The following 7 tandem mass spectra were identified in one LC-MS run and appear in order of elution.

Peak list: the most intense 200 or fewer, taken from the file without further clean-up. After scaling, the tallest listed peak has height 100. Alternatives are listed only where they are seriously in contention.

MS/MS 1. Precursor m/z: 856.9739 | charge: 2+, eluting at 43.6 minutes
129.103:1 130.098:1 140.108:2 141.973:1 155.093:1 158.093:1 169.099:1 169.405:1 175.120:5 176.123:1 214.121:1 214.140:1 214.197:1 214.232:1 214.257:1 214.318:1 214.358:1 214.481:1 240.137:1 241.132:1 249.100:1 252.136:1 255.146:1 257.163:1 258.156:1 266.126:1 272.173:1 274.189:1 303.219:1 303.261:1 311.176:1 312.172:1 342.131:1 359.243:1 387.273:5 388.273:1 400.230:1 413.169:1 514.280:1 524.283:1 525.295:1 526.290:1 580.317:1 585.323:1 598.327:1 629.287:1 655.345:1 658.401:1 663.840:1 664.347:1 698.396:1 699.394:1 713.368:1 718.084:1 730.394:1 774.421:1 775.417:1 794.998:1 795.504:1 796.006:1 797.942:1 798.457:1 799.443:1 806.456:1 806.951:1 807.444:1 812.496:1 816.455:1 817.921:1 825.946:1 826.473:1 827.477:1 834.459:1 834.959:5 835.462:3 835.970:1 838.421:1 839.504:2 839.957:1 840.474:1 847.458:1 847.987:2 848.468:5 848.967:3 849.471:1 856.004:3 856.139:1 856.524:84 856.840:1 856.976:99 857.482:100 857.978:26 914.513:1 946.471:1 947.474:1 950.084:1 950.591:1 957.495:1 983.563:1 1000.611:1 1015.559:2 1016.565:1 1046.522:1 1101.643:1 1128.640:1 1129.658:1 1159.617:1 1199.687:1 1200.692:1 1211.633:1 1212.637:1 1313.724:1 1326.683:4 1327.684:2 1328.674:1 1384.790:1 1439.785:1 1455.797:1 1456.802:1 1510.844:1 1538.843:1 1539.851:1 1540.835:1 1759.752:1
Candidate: TRAANAITK(+56.03)NNDLVR - good, 90%
Formula: C71H125N25O24
Calculated mass: 1711.9329 Da
Protein's organism: Homo sapiens
Observed mass: 1711.933 Da
What each peak is: 158.09 = y_1-NH3 | 175.12 = y_1 | 176.12 = y_1 13C | 241.13 = b_2-NH3 | 257.16 = y_2-NH3 | 258.16 = b_2 | 274.19 = y_2 | 312.17 = b_3-NH3 | 387.27 = y_3 | 388.27 = y_3 13C | 400.23 = b_4 | 514.28 = b_5 | 585.32 = b_6 | 598.33 = y_5-H2O | 663.84 = b_12²⁺ | 698.40 = b_7 | 699.39 = b_7 13C | 713.37 = y_6-NH3 | 730.39 = y_6 | 797.94 = y_14-NH3²⁺ | 799.44 = b_8 | 806.46 = y_14²⁺ | 806.95 = y_14²⁺ 13C | 847.99 = prec-H2O²⁺ | 848.47 = prec-NH3²⁺ | 848.97 = prec-NH3²⁺ 13C | 849.47 = prec-NH3²⁺ 13C2 | 856.98 = prec²⁺ | 857.48 = prec²⁺ 13C | 857.98 = prec²⁺ 13C2 | 914.51 = y_7 | 983.56 = b_9 | 1015.56 = y_8 | 1016.57 = y_8 13C | 1128.64 = y_9 | 1199.69 = y_10 | 1200.69 = y_10 13C | 1211.63 = b_11 | 1212.64 = b_11 13C | 1313.72 = y_11 | 1326.68 = b_12 | 1327.68 = b_12 13C | 1439.79 = b_13 | 1455.80 = y_13 | 1456.80 = y_13 13C | 1510.84 = a_14 | 1538.84 = b_14 | 1539.85 = b_14 13C

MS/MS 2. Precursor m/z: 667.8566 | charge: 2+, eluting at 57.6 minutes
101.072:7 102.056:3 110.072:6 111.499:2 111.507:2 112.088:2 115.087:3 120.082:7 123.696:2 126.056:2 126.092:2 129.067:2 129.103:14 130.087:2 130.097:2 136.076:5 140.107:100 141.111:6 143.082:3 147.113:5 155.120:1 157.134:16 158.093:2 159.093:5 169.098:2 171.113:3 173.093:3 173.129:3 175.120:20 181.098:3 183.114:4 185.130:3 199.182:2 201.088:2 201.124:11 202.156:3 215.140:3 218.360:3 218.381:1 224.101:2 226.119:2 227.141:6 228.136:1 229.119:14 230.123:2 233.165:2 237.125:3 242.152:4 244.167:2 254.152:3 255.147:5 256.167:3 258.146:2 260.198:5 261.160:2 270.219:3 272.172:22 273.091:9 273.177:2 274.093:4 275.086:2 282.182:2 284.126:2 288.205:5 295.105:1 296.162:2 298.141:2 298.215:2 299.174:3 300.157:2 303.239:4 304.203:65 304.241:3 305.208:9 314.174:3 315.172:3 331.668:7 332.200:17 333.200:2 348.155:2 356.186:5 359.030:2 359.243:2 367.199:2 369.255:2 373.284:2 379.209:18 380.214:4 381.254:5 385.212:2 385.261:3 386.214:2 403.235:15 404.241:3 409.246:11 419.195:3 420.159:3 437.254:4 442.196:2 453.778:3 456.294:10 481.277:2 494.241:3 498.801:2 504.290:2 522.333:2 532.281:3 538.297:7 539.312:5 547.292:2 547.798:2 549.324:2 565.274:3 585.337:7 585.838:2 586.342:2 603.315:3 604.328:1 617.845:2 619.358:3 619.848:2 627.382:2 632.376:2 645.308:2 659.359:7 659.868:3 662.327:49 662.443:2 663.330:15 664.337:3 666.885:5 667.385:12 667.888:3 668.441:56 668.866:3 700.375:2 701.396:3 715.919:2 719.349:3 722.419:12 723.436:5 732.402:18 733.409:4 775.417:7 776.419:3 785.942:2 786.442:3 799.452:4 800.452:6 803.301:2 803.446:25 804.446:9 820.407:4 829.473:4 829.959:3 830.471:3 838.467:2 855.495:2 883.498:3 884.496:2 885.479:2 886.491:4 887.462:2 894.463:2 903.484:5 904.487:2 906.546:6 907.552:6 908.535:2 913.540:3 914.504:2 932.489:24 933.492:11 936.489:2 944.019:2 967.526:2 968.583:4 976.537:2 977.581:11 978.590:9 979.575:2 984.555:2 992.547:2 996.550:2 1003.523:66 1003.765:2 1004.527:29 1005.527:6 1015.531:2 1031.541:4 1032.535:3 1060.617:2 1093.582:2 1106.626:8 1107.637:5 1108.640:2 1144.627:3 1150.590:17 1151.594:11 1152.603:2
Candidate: K(+56.03)FAEAFEAIPR - good, 85%; alternatively anything else - speculative, 15%
Formula: C63H95N15O17
Calculated mass: 1333.7030 Da
Protein's organism: Homo sapiens
Observed mass: 1333.699 Da
What each peak is: 102.06 = immonium E | 112.09 = immonium R-NH3 | 120.08 = immonium F | 157.13 = a_1 | 158.09 = y_1-NH3 | 175.12 = y_1 | 255.15 = y_2-NH3 | 272.17 = y_2 | 273.18 = y_2 13C | 282.18 = internal AIP | 296.16 = internal EAI-H2O | 304.20 = a_2 | 305.21 = a_2 13C | 314.17 = internal EAI | 315.17 = b_2-NH3 | 332.20 = b_2 | 333.20 = b_2 13C | 348.16 = internal FAE | 385.26 = y_3 | 386.21 = b_3-NH3 | 403.24 = b_3 | 404.24 = b_3 13C | 419.20 = internal FAEA | 456.29 = y_4 | 532.28 = b_4 | 585.34 = y_5 | 586.34 = y_5 13C | 603.32 = b_5 | 732.40 = y_6 | 733.41 = y_6 13C | 803.45 = y_7 | 804.45 = y_7 13C | 932.49 = y_8 | 933.49 = y_8 13C | 1003.52 = y_9 | 1004.53 = y_9 13C | 1005.53 = y_9 13C2 | 1150.59 = y_10 | 1151.59 = y_10 13C | 1152.60 = y_10 13C2

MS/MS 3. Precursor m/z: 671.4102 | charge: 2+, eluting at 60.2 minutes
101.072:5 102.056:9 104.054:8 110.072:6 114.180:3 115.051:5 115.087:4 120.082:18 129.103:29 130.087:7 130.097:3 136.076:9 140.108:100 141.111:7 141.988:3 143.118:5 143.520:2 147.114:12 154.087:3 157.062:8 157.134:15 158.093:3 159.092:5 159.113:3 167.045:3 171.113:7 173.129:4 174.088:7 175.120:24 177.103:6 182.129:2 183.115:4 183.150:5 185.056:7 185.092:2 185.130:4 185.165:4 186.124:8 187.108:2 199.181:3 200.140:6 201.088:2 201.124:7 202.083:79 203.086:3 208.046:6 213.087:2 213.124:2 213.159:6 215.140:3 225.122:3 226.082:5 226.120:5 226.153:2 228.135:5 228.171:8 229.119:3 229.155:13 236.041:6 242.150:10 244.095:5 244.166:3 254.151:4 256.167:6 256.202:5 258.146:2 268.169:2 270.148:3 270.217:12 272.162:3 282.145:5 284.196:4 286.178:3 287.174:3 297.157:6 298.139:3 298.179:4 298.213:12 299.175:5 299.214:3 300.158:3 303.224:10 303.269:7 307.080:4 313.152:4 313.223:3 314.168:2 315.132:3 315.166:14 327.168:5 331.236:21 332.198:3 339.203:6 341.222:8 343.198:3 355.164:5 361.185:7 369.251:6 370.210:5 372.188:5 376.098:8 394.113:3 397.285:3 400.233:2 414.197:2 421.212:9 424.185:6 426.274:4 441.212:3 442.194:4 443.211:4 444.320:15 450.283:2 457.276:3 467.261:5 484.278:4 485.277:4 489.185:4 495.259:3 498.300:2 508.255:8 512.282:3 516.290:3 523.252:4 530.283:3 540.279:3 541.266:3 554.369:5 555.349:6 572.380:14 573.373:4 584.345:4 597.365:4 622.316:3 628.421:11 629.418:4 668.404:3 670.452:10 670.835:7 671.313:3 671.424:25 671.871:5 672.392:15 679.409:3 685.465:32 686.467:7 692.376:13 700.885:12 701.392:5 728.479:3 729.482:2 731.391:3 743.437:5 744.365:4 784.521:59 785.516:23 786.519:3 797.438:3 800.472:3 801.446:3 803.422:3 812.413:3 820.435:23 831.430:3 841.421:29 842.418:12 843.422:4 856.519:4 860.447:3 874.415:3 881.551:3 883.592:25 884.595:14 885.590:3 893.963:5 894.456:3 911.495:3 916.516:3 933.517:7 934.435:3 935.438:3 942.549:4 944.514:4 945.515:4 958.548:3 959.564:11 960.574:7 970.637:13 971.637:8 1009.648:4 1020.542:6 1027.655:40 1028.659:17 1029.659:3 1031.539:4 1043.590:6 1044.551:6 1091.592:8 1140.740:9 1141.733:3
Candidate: SNLGSVVLQLK(+56.03)K - good, 90%
Formula: C60H108N16O18
Calculated mass: 1340.8028 Da
Protein's organism: Homo sapiens
Observed mass: 1340.806 Da
What each peak is: 101.07 = immonium Q | 129.10 = y_1-H2O | 130.09 = y_1-NH3 | 147.11 = y_1 | 174.09 = a_2 | 185.06 = b_2-NH3 | 202.08 = b_2 | 203.09 = b_2 13C | 258.15 = internal LGS | 268.17 = internal SVV-H2O | 286.18 = internal SVV | 287.17 = a_3 | 297.16 = b_3-H2O | 298.14 = b_3-NH3 | 313.22 = y_2-H2O | 315.17 = b_3 | 331.24 = y_2 | 341.22 = internal VLQ | 343.20 = internal GSVV | 355.16 = b_4-NH3 | 372.19 = b_4 | 426.27 = internal QLK(+56.03) | 441.21 = b_5-H2O | 442.19 = b_5-NH3 | 444.32 = y_3 | 540.28 = b_6-H2O | 541.27 = b_6-NH3 | 554.37 = y_4-H2O | 555.35 = y_4-NH3 | 572.38 = y_4 | 685.47 = y_5 | 686.47 = y_5 13C | 970.64 = y_8 | 971.64 = y_8 13C | 1009.65 = y_9-H2O | 1027.66 = y_9 | 1028.66 = y_9 13C | 1029.66 = y_9 13C2 | 1140.74 = y_10

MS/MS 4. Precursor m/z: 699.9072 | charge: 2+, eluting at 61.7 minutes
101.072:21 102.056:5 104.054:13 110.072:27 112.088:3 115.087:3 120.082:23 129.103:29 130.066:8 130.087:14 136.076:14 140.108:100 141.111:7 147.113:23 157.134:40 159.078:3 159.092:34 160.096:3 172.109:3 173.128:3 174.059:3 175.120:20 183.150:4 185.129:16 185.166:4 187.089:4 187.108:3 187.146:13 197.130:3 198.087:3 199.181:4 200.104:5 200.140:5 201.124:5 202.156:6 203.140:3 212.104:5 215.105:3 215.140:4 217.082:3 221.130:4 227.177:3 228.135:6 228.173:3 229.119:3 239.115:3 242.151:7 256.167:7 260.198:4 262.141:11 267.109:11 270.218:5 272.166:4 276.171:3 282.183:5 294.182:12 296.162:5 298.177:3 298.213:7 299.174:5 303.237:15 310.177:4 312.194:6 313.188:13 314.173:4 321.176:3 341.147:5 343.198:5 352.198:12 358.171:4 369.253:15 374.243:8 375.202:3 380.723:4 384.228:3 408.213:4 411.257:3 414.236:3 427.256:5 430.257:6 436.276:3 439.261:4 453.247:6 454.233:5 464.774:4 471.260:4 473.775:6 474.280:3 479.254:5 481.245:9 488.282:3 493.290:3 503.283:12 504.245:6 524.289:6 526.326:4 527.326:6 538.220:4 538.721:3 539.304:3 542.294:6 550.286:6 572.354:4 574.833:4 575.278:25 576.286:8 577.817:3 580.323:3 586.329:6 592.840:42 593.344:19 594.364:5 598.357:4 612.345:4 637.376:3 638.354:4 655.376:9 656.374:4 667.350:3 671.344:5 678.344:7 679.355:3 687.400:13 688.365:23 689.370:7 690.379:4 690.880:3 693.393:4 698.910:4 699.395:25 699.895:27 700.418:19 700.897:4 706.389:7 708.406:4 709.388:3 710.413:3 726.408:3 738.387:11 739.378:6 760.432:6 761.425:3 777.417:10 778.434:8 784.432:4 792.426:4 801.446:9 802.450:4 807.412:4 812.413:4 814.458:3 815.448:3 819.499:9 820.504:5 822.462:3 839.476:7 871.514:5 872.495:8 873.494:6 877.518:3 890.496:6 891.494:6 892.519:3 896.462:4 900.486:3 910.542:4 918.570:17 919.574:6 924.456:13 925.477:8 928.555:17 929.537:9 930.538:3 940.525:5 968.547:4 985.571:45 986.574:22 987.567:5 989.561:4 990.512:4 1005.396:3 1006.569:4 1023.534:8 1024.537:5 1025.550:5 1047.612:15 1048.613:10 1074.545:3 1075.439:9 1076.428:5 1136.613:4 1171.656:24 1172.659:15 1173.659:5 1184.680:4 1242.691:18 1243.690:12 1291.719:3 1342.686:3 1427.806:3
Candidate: TLHEVLEK(+56.03)VFK - good, 85%; alternatively anything else - speculative, 15%
Formula: C66H107N15O18
Calculated mass: 1397.7919 Da
Protein's organism: Homo sapiens
Observed mass: 1397.800 Da
What each peak is: 102.06 = immonium E | 110.07 = immonium H | 120.08 = immonium F | 129.10 = y_1-H2O | 130.09 = y_1-NH3 | 147.11 = y_1 | 187.15 = a_2 | 197.13 = b_2-H2O | 215.14 = b_2 | 276.17 = y_2-H2O | 294.18 = y_2 | 352.20 = b_3 | 453.25 = a_4 | 481.25 = b_4 | 592.84 = y_9²⁺ | 593.34 = y_9²⁺ 13C | 693.39 = b_6 | 819.50 = y_6 | 820.50 = y_6 13C | 918.57 = y_7 | 919.57 = y_7 13C | 1006.57 = b_8 | 1047.61 = y_8 | 1048.61 = y_8 13C | 1184.68 = y_9

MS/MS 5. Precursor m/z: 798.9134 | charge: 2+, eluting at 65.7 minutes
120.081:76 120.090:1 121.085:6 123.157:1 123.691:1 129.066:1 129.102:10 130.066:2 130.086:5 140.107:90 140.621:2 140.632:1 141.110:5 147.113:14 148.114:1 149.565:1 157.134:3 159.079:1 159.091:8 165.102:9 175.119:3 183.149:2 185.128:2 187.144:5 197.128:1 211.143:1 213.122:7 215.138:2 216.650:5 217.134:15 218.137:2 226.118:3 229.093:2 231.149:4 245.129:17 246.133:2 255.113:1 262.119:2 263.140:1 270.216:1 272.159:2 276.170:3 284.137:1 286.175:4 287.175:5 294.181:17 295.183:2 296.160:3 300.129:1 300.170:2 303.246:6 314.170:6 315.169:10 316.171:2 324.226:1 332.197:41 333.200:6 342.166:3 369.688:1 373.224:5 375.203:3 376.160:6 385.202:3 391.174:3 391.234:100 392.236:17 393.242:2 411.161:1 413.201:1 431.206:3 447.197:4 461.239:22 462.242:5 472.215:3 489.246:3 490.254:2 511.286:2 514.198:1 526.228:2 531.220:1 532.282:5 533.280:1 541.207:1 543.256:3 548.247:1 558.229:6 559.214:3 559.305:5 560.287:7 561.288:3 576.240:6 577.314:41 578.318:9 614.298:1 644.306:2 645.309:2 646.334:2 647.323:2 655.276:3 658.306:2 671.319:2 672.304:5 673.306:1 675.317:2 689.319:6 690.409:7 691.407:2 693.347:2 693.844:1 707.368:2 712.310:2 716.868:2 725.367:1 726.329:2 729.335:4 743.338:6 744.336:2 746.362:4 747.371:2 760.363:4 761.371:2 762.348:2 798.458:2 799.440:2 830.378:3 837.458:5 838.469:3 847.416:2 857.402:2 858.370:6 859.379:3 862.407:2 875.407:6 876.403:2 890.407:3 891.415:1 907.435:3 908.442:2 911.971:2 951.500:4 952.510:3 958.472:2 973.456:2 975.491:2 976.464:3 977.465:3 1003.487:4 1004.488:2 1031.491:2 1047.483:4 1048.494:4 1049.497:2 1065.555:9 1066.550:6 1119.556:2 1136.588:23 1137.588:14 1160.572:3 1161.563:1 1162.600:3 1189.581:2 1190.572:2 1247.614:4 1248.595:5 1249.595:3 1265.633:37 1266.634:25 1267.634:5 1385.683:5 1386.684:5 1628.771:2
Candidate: FK(+56.03)EANNFLWPFK - good, 90%
Formula: C80H109N17O18
Calculated mass: 1595.8136 Da
Protein's organism: Homo sapiens
Observed mass: 1595.812 Da
What each peak is: 120.08 = immonium F | 121.09 = immonium F 13C | 129.10 = y_1-H2O | 130.09 = y_1-NH3 | 147.11 = y_1 | 148.11 = y_1 13C | 159.09 = immonium W | 217.13 = internal PF-CO | 218.14 = internal PF-CO 13C | 229.09 = internal NN | 245.13 = internal PF | 246.13 = internal PF 13C | 262.12 = internal NF | 276.17 = y_2-H2O | 284.14 = internal WP | 286.18 = internal K(+56.03)E-CO | 294.18 = y_2 | 295.18 = y_2 13C | 296.16 = internal K(+56.03)E-H2O | 300.13 = internal ANN | 300.17 = internal LW | 314.17 = internal K(+56.03)E | 315.17 = b_2-NH3 | 316.17 = b_2-NH3 13C | 332.20 = b_2 | 333.20 = b_2 13C | 373.22 = y_3-H2O | 375.20 = internal NFL | 376.16 = internal NNF | 391.23 = y_3 | 392.24 = y_3 13C | 393.24 = y_3 13C2 | 431.21 = internal WPF | 447.20 = internal ANNF | 461.24 = b_3 | 462.24 = b_3 13C | 489.25 = internal NNFL | 532.28 = b_4 | 533.28 = b_4 13C | 559.31 = y_4-H2O | 560.29 = y_4-NH3 | 561.29 = y_4-NH3 13C | 577.31 = y_4 | 578.32 = y_4 13C | 743.34 = b_6-NH3 | 744.34 = b_6-NH3 13C | 760.36 = b_6 | 761.37 = b_6 13C | 837.46 = y_6 | 838.47 = y_6 13C | 890.41 = b_7-NH3 | 891.42 = b_7-NH3 13C | 907.44 = b_7 | 908.44 = b_7 13C | 951.50 = y_7 | 952.51 = y_7 13C | 1003.49 = b_8-NH3 | 1004.49 = b_8-NH3 13C | 1065.56 = y_8 | 1066.55 = y_8 13C | 1119.56 = y_9-NH3 | 1136.59 = y_9 | 1137.59 = y_9 13C | 1189.58 = b_9-NH3 | 1247.61 = y_10-H2O | 1248.60 = y_10-NH3 | 1249.60 = y_10-NH3 13C | 1265.63 = y_10 | 1266.63 = y_10 13C | 1267.63 = y_10 13C2

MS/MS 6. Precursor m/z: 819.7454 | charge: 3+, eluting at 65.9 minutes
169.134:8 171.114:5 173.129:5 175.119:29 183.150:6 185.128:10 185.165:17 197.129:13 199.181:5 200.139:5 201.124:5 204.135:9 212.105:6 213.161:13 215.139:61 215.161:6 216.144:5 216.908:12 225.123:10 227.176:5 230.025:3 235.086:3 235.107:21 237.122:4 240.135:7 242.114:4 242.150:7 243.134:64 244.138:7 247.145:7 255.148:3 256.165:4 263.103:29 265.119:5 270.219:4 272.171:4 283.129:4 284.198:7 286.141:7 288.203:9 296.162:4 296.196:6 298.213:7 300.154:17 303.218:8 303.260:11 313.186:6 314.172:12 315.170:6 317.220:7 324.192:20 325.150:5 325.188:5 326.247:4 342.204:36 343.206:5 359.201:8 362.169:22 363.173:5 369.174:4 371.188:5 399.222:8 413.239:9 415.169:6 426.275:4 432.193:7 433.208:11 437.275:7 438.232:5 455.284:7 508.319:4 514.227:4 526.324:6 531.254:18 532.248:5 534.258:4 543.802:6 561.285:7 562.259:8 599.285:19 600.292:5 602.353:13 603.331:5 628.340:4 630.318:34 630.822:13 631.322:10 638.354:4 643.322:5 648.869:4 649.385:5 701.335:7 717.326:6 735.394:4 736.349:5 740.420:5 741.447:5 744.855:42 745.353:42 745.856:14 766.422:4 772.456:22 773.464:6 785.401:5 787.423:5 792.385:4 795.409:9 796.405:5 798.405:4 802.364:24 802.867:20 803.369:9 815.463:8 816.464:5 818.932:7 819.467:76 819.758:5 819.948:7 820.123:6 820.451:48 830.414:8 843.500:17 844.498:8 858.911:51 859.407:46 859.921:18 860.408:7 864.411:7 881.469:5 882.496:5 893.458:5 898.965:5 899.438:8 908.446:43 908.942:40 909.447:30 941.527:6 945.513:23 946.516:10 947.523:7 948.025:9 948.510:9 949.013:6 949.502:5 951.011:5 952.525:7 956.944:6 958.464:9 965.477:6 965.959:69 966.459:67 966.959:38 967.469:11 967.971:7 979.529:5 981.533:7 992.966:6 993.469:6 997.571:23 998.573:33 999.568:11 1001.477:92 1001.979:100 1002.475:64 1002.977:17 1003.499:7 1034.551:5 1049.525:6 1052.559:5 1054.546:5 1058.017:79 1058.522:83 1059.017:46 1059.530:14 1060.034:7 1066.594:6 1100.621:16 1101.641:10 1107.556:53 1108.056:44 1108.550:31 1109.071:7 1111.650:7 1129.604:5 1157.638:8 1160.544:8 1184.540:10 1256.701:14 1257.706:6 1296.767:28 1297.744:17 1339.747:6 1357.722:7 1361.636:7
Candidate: EIVLADVIDNDSWRLWPSGDR at M+1 - firm, 99%
Formula: C109H166N30O35
Calculated mass: 2455.2132 Da
Protein's organism: Homo sapiens
Observed mass: 2456.214 Da (M+1 peak)
What each peak is: 175.12 = y_1 | 185.13 = internal LA | 185.17 = internal IV-CO | 213.16 = internal IV | 215.14 = a_2 | 216.14 = a_2 13C | 225.12 = b_2-H2O | 242.11 = internal PSG | 243.13 = b_2 | 244.14 = b_2 13C | 284.20 = internal VLA | 286.14 = internal ADV | 300.15 = internal LAD | 324.19 = b_3-H2O | 326.25 = internal IVL | 342.20 = b_3 | 343.21 = b_3 13C | 399.22 = internal VLAD | 437.28 = b_4-H2O | 455.28 = b_4 | 508.32 = b_5-H2O | 514.23 = y_5-NH3 | 526.32 = b_5 | 531.25 = y_5 | 630.32 = y_10²⁺ | 630.82 = y_10²⁺ 13C | 631.32 = y_10²⁺ 13C2 | 717.33 = y_6 | 736.35 = y_12-NH3²⁺ | 740.42 = b_7 | 744.86 = y_12²⁺ | 745.35 = y_12²⁺ 13C | 745.86 = y_12²⁺ 13C2 | 802.36 = y_13²⁺ | 802.87 = y_13²⁺ 13C | 803.37 = y_13²⁺ 13C2 | 830.41 = y_7 | 858.91 = y_14²⁺ | 859.41 = y_14²⁺ 13C | 899.44 = y_15-H2O²⁺ | 908.45 = y_15²⁺ | 908.94 = y_15²⁺ 13C | 909.45 = y_15²⁺ 13C2 | 956.94 = y_16-H2O²⁺ | 965.96 = y_16²⁺ | 966.46 = y_16²⁺ 13C | 966.96 = y_16²⁺ 13C2 | 967.47 = y_16²⁺ 13C3 | 992.97 = y_17-NH3²⁺ | 993.47 = y_17-NH3²⁺ 13C | 1001.48 = y_17²⁺ | 1001.98 = y_17²⁺ 13C | 1002.48 = y_17²⁺ 13C2 | 1002.98 = y_17²⁺ 13C3 | 1003.50 = b_17-NH3²⁺ | 1058.02 = y_18²⁺ | 1058.52 = y_18²⁺ 13C | 1059.02 = y_18²⁺ 13C2 | 1107.56 = y_19²⁺ | 1108.06 = y_19²⁺ 13C | 1108.55 = y_19²⁺ 13C2

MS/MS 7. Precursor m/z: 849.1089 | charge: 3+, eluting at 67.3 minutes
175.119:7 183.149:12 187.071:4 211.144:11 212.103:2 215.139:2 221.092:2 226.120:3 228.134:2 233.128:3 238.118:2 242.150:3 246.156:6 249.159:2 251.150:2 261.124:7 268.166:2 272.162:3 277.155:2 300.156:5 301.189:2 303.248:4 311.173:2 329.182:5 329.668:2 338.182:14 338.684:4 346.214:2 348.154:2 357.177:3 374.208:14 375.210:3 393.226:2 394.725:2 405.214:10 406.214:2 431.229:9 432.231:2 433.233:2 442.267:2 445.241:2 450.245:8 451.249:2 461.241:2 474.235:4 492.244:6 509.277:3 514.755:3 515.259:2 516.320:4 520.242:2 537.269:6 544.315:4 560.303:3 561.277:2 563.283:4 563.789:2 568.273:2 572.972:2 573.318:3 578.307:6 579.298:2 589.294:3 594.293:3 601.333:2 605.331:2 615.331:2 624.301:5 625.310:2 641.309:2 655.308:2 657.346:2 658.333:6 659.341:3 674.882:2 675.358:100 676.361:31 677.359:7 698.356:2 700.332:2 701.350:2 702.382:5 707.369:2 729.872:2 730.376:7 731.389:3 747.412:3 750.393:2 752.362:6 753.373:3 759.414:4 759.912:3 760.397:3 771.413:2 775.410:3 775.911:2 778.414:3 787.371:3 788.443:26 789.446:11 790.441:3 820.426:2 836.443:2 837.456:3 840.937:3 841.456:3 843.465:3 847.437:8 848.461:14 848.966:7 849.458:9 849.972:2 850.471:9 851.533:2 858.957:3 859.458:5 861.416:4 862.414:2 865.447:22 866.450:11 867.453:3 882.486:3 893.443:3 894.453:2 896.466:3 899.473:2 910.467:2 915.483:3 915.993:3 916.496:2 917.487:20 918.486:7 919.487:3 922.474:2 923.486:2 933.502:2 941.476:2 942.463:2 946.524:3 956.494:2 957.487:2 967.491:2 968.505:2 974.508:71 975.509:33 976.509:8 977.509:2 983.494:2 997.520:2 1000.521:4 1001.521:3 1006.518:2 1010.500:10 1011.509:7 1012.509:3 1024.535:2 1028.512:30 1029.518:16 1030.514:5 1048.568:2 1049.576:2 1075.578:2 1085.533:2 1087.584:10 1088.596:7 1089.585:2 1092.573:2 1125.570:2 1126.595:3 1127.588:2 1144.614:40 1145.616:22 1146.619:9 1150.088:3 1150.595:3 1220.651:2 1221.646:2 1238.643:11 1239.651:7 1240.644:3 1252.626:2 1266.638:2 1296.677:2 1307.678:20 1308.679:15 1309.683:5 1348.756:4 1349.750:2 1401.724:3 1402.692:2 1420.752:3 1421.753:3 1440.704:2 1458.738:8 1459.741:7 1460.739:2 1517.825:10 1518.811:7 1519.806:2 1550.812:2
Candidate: YGK(+56.03)SPYLYPLYGLGELPQGFAR - good, 85%; alternatively anything else - speculative, 15%
Formula: C123H177N27O32
Calculated mass: 2544.3053 Da
Observed mass: 2544.305 Da
What each peak is: 175.12 = y_1 | 183.15 = internal PL-CO | 187.07 = internal GE | 211.14 = internal PL | 221.09 = b_2 | 226.12 = internal PQ | 228.13 = internal GLG | 233.13 = internal PY-CO | 242.15 = internal GK(+56.03) | 246.16 = y_2 | 249.16 = internal YL-CO | 261.12 = internal PY | 272.16 = internal K(+56.03)S | 277.16 = internal YL | 300.16 = internal LGE | 311.17 = internal GK(+56.03)S-H2O | 329.18 = internal GK(+56.03)S | 329.67 = y_6-NH3²⁺ | 338.18 = y_6²⁺ | 338.68 = y_6²⁺ 13C | 348.15 = internal SPY | 357.18 = internal GLGE | 374.21 = internal PYL | 375.21 = internal PYL 13C | 393.23 = y_3 | 394.73 = y_7²⁺ | 405.21 = b_3 | 406.21 = b_3 13C | 431.23 = internal PLYG | 432.23 = internal PLYG 13C | 450.25 = y_4 | 451.25 = y_4 13C | 461.24 = internal SPYL | 474.24 = b_4-H2O | 492.24 = b_4 | 514.76 = b_8²⁺ | 515.26 = b_8²⁺ 13C | 537.27 = internal PYLY | 544.32 = internal PLYGL | 561.28 = y_5-NH3 | 563.28 = b_9²⁺ | 563.79 = b_9²⁺ 13C | 578.31 = y_5 | 589.29 = b_5 | 601.33 = internal PLYGLG | 658.33 = y_6-NH3 | 659.34 = y_6-NH3 13C | 675.36 = y_6 | 676.36 = y_6 13C | 677.36 = y_6 13C2 | 701.35 = b_11²⁺ | 702.38 = y_13-NH3²⁺ | 729.87 = b_12²⁺ | 747.41 = internal PYLYPL | 750.39 = y_14-H2O²⁺ | 752.36 = b_6 | 759.41 = y_14²⁺ | 759.91 = y_14²⁺ 13C | 771.41 = y_7-NH3 | 788.44 = y_7 | 789.45 = y_7 13C | 837.46 = a_7 | 840.94 = y_15²⁺ | 847.44 = b_7-H2O | 865.45 = b_7 | 866.45 = b_7 13C | 867.45 = b_7 13C2 | 899.47 = y_8-H2O | 917.49 = y_8 | 918.49 = y_8 13C | 919.49 = y_8 13C2 | 956.49 = y_9-H2O | 974.51 = y_9 | 975.51 = y_9 13C | 976.51 = y_9 13C2 | 977.51 = y_9 13C3 | 1000.52 = a_8 | 1001.52 = a_8 13C | 1010.50 = b_8-H2O | 1011.51 = b_8-H2O 13C | 1012.51 = b_8-H2O 13C2 | 1028.51 = b_8 | 1029.52 = b_8 13C | 1030.51 = b_8 13C2 | 1087.58 = y_10 | 1088.60 = y_10 13C | 1125.57 = b_9 | 1126.60 = y_11-H2O | 1144.61 = y_11 | 1145.62 = y_11 13C | 1146.62 = y_11 13C2 | 1220.65 = b_10-H2O | 1221.65 = b_10-H2O 13C | 1238.64 = b_10 | 1239.65 = b_10 13C | 1240.64 = b_10 13C2 | 1307.68 = y_12 | 1308.68 = y_12 13C | 1309.68 = y_12 13C2 | 1401.72 = b_11 | 1420.75 = y_13 | 1421.75 = y_13 13C | 1440.70 = b_12-H2O | 1458.74 = b_12 | 1459.74 = b_12 13C | 1460.74 = b_12 13C2 | 1517.83 = y_14

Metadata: Species sampled: Homo sapiens. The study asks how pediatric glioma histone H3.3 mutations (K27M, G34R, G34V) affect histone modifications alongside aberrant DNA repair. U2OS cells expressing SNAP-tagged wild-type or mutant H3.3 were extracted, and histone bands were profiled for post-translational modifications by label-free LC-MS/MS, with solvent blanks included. Recorded for this sample: strain: U2OS; material: cells (histone gel bands from total extract). Digestion: trypsin. Spectra were acquired by HCD fragmentation; the instrument was Q Exactive HF.